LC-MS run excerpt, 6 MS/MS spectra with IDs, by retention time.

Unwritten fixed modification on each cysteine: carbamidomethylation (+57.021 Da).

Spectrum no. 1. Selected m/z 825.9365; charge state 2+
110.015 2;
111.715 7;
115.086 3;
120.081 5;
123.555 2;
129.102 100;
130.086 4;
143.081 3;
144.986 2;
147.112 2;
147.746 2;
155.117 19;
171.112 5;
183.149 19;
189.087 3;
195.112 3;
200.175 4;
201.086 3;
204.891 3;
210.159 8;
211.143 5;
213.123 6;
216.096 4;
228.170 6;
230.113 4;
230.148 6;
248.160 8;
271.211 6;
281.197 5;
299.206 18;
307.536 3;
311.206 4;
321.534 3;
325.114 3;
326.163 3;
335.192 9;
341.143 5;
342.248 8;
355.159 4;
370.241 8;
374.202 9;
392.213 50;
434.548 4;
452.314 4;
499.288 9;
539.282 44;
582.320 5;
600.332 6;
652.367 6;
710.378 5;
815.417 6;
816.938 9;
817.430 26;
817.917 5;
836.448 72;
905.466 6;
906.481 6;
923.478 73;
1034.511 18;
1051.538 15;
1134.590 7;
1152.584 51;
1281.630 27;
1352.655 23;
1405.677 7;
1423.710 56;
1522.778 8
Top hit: KVAAETQSPSLFGSTK
Confidence in the match: almost certain, 99%
Peak labels: [(147.112, "y1"), (248.160, "y2"), (335.192, "y3"), (392.213, "y4"), (539.282, "y5"), (652.367, "y6"), (836.448, "y8"), (923.478, "y9"), (1051.538, "y10"), (1152.584, "y11"), (1281.630, "y12"), (1352.655, "y13"), (1423.710, "y14"), (1522.778, "y15"), (228.170, "b2"), (299.206, "b3"), (370.241, "b4"), (499.288, "b5"), (600.332, "b6"), (815.417, "b8"), (129.102, "y1-18"), (130.086, "y1-17"), (230.148, "y2-18"), (374.202, "y4-18"), (905.466, "y9-18"), (1034.511, "y10-17"), (1405.677, "y14-18"), (210.159, "b2-18"), (211.143, "b2-17"), (281.197, "b3-18"), (582.320, "b6-18"), (710.378, "b7-18"), (200.175, "a2"), (271.211, "a3"), (342.248, "a4"), (816.938, "prec-18(2+)"), (817.430, "prec-17(2+)"), (115.086, "int AA-28"), (143.081, "int AA"), (171.112, "int VA"), (189.087, "int ST"), (201.086, "int AE"), (216.096, "int QS"), (230.113, "int TQ"), (120.081, "immonium F")]

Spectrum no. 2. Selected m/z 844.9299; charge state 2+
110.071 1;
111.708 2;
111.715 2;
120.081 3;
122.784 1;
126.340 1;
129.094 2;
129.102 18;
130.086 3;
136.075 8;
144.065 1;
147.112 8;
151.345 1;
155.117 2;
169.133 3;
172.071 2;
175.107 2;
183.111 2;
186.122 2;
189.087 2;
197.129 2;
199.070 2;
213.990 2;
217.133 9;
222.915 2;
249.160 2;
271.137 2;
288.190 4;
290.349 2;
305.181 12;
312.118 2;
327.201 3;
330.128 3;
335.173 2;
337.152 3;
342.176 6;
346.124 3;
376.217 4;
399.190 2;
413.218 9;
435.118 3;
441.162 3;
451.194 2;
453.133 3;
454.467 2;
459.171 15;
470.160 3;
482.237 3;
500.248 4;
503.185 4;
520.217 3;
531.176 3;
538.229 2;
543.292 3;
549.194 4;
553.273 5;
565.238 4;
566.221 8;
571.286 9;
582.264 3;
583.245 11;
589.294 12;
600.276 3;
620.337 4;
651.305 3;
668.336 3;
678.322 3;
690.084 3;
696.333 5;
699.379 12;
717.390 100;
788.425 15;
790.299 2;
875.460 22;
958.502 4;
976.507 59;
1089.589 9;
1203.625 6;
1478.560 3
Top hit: LSNGNNITSAPPFASAK
Confidence in the match: almost certain, 99%
Peak labels: [(147.112, "y1"), (305.181, "y3"), (376.217, "y4"), (620.337, "y6"), (717.390, "y7"), (788.425, "y8"), (875.460, "y9"), (976.507, "y10"), (1089.589, "y11"), (1203.625, "y12"), (600.276, "b6"), (129.102, "y1-18"), (130.086, "y1-17"), (699.379, "y7-18"), (958.502, "y10-18"), (183.111, "b2-18"), (582.264, "b6-18"), (583.245, "b6-17"), (696.333, "b7-17"), (172.071, "int NG"), (189.087, "int TS"), (342.176, "int NNI"), (413.218, "int APPF"), (500.248, "int PPFAS"), (571.286, "int PPFASA"), (120.081, "immonium F")]

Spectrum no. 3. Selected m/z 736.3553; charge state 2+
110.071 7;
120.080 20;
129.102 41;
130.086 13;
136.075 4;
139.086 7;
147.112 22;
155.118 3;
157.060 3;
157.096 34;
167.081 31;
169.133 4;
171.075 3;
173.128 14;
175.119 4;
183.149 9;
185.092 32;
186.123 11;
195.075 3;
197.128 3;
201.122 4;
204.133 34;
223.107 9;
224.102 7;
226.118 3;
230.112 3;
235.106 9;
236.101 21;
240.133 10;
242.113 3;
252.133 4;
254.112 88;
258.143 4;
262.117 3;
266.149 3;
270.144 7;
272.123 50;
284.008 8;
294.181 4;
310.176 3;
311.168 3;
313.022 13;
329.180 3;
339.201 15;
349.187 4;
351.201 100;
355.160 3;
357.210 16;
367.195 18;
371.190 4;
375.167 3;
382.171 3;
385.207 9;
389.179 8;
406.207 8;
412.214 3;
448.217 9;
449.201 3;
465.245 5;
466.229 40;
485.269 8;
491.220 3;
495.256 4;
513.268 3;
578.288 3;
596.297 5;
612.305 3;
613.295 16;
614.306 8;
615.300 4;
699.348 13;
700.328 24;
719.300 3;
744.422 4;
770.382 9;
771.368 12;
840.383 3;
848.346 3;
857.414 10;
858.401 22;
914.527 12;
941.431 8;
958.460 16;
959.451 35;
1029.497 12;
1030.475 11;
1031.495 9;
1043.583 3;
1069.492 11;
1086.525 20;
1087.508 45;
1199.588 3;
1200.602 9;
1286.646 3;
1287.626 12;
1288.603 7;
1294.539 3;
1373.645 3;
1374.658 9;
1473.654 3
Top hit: PSSLGATSASFN(+0.98)FGK
Confidence in the match: almost certain, 99%
Peak labels: [(147.112, "y1"), (204.133, "y2"), (351.201, "y3"), (466.229, "y4"), (613.295, "y5"), (700.328, "y6"), (771.368, "y7"), (858.401, "y8"), (959.451, "y9"), (1030.475, "y10"), (1087.508, "y11"), (1200.602, "y12"), (1287.626, "y13"), (1374.658, "y14"), (185.092, "b2"), (272.123, "b3"), (385.207, "b4"), (513.268, "b6"), (614.306, "b7"), (129.102, "y1-18"), (130.086, "y1-17"), (186.123, "y2-18"), (448.217, "y4-18"), (449.201, "y4-17"), (840.383, "y8-18"), (941.431, "y9-18"), (1069.492, "y11-18"), (167.081, "b2-18"), (254.112, "b3-18"), (367.195, "b4-18"), (495.256, "b6-18"), (596.297, "b7-18"), (157.096, "a2"), (357.210, "a4"), (485.269, "a6"), (173.128, "int SL-28"), (201.122, "int SL"), (230.112, "int GAT"), (235.106, "int SF"), (240.133, "int SLG-18"), (258.143, "int SLG"), (329.180, "int SLGA"), (120.080, "immonium F")]

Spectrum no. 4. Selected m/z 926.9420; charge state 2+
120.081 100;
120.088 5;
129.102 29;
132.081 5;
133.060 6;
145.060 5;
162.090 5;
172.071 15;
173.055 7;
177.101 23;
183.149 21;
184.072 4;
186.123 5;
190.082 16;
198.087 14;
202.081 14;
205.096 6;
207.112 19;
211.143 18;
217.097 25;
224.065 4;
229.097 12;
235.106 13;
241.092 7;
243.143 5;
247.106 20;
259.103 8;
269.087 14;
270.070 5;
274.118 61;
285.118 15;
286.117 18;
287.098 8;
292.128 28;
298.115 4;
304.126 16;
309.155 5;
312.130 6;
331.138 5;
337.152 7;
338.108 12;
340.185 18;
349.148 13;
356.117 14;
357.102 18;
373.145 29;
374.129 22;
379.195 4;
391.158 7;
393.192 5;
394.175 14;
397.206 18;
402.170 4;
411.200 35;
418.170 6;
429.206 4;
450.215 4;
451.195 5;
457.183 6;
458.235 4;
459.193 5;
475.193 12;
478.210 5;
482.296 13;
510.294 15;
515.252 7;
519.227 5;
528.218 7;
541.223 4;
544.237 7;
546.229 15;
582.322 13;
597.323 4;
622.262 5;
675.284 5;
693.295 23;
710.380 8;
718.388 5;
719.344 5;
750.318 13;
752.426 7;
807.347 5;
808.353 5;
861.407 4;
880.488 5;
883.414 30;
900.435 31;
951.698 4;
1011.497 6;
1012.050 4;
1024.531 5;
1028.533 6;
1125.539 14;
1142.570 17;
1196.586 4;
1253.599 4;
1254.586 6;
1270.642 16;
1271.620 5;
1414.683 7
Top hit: FSGFGSGAGGKPLEGLSNGN
Confidence in the match: almost certain, 99%
Peak labels: [(133.060, "y1"), (190.082, "y2"), (304.126, "y3"), (391.158, "y4"), (900.435, "y9"), (1028.533, "y10"), (1142.570, "y12"), (1270.642, "y14"), (1414.683, "y16"), (235.106, "b2"), (292.128, "b3"), (172.071, "y2-18"), (173.055, "y2-17"), (287.098, "y3-17"), (373.145, "y4-18"), (374.129, "y4-17"), (544.237, "y6-17"), (883.414, "y9-17"), (1011.497, "y10-17"), (1125.539, "y12-17"), (1196.586, "y13-17"), (1253.599, "y14-17"), (217.097, "b2-18"), (274.118, "b3-18"), (478.210, "b5-18"), (622.262, "b7-18"), (693.295, "b8-18"), (750.318, "b9-18"), (807.347, "b10-18"), (207.112, "a2"), (145.060, "int SG"), (177.101, "int GF-28"), (183.149, "int PL-28"), (184.072, "int SN-18"), (186.123, "int GK"), (202.081, "int SN"), (205.096, "int GF"), (211.143, "int PL"), (241.092, "int SNG-18"), (243.143, "int GGK"), (259.103, "int SNG"), (340.185, "int PLE"), (349.148, "int SGFG"), (397.206, "int PLEG"), (510.294, "int PLEGL"), (597.323, "int PLEGLS"), (120.081, "immonium F"), (808.353, "b10-18 isotope")]

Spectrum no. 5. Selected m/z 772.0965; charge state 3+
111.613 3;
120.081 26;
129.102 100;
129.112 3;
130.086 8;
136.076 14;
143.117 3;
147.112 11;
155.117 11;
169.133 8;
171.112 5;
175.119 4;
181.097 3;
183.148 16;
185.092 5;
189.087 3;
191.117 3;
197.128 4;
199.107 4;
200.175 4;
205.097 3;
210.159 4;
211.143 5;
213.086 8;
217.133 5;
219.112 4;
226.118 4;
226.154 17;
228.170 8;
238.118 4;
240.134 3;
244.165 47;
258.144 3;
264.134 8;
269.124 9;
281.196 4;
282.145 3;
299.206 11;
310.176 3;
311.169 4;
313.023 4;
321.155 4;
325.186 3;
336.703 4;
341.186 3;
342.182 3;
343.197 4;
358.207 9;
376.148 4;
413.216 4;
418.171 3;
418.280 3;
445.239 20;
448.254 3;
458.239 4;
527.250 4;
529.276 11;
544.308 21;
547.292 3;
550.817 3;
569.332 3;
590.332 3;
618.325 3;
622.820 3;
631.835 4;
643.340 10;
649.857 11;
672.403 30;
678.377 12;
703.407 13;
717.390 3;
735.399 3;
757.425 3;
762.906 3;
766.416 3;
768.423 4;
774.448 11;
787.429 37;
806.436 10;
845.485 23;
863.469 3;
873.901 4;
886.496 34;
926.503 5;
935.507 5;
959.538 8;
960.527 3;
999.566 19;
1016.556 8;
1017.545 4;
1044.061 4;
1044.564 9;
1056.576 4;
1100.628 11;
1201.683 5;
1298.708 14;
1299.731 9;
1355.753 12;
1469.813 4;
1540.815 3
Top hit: KVAFGSLAANGPTTLVDKVSNPK
Confidence in the match: almost certain, 99%
Peak labels: [(147.112, "y1"), (244.165, "y2"), (358.207, "y3"), (445.239, "y4"), (544.308, "y5"), (672.403, "y6"), (336.703, "y6(2+)"), (787.429, "y7"), (886.496, "y8"), (1100.628, "y10"), (550.817, "y10(2+)"), (1201.683, "y11"), (1355.753, "y13"), (678.377, "y13(2+)"), (735.399, "y14(2+)"), (1540.815, "y15"), (806.436, "y16(2+)"), (1044.061, "y21(2+)"), (228.170, "b2"), (299.206, "b3"), (590.332, "b6"), (703.407, "b7"), (774.448, "b8"), (845.485, "b9"), (1016.556, "b11"), (129.102, "y1-18"), (130.086, "y1-17"), (226.154, "y2-18"), (210.159, "b2-18"), (211.143, "b2-17"), (281.196, "b3-18"), (757.425, "b8-17"), (200.175, "a2"), (766.416, "prec-17(3+)"), (143.117, "int VA-28"), (171.112, "int VA"), (181.097, "int PT-18"), (191.117, "int AF-28"), (199.107, "int PT"), (205.097, "int FG"), (219.112, "int AF"), (240.134, "int GSL-18"), (258.144, "int GSL"), (269.124, "int NGP"), (343.197, "int VDK"), (120.081, "immonium F"), (1044.564, "y21(2+) isotope")]

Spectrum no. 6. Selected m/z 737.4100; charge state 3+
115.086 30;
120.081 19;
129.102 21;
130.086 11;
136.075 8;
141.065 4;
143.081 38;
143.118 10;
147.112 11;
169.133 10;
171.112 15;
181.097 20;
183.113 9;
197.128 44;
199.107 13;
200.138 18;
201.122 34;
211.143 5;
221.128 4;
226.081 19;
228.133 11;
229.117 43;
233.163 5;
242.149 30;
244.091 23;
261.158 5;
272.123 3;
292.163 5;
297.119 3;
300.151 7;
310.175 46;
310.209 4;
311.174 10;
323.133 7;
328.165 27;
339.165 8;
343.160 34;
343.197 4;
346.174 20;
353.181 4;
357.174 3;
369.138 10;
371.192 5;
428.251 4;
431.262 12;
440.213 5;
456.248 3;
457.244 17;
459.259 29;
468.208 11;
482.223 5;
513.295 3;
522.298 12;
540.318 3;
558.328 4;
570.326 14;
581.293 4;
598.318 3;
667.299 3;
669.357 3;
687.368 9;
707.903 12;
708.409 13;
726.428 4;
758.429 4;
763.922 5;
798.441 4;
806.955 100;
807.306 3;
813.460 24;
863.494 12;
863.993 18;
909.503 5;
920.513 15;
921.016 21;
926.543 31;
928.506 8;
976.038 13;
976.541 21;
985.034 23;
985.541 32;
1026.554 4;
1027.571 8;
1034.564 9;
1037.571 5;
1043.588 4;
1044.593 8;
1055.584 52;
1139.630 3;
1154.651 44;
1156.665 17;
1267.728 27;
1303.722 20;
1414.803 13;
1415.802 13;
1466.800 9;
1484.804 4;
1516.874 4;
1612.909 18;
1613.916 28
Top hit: AAVENLPTFLVELSRVLANPG
Confidence in the match: almost certain, 99%
Peak labels: [(570.326, "y6"), (726.428, "y7"), (813.460, "y8"), (926.543, "y9"), (1055.584, "y10"), (1154.651, "y11"), (1267.728, "y12"), (1414.803, "y13"), (707.903, "y13(2+)"), (758.429, "y14(2+)"), (1612.909, "y15"), (806.955, "y15(2+)"), (863.494, "y16(2+)"), (920.513, "y17(2+)"), (985.034, "y18(2+)"), (1034.564, "y19(2+)"), (143.081, "b2"), (242.149, "b3"), (371.192, "b4"), (598.318, "b6"), (1484.804, "b14"), (909.503, "y9-17"), (1037.571, "y10-18"), (798.441, "y15-17(2+)"), (976.038, "y18-18(2+)"), (976.541, "y18-17(2+)"), (353.181, "b4-18"), (468.208, "b5-17"), (581.293, "b6-17"), (1466.800, "b14-18"), (115.086, "a2"), (343.197, "a4"), (143.118, "int AV-28"), (171.112, "int AV"), (181.097, "int PT-18"), (183.113, "int LS-18"), (199.107, "int PT"), (200.138, "int NL-28"), (201.122, "int LS"), (211.143, "int LP"), (226.081, "int EN-18"), (228.133, "int NL"), (229.117, "int VE"), (233.163, "int FL-28"), (244.091, "int EN"), (261.158, "int FL"), (328.165, "int PTF-18"), (339.165, "int ENL-18"), (343.160, "int VEN"), (346.174, "int PTF"), (357.174, "int ENL"), (456.248, "int VENL"), (459.259, "int LPTF"), (558.328, "int PTFLV"), (687.368, "int PTFLVE"), (120.081, "immonium F"), (708.409, "y13(2+) isotope"), (863.993, "y16(2+) isotope"), (921.016, "y17(2+) isotope"), (985.541, "y18(2+) isotope"), (1415.802, "y13 isotope"), (1613.916, "y15 isotope")]

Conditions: Sample organism: Homo sapiens. Fragmentation type: HCD.